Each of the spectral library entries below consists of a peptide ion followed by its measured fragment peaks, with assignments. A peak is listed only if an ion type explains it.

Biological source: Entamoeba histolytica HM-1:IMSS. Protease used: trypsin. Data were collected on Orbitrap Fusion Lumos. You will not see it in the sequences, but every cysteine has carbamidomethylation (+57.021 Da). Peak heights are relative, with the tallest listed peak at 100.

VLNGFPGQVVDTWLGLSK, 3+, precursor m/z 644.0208
159.092;49 (W immonium)
185.165;71 (a2)
213.160;42 (b2)
234.145;30 (y2)
283.140;76 (internal-PGQ)
319.139;26 (internal-NGF)
327.202;14 (b3)
382.209;22 (internal-PGQV)
384.229;15 (b4)
404.252;63 (y4)
514.267;14 (b5-NH3)
517.335;44 (y5)
531.294;33 (b5)
703.415;28 (y6)
804.458;31 (y7)
813.428;30 (b8)
901.473;22 (y8-H2O)
919.487;100 (y8)
1018.556;65 (y9)
1117.620;16 (y10)
1118.629;20 (y10 M+1)
Confidence: 0.99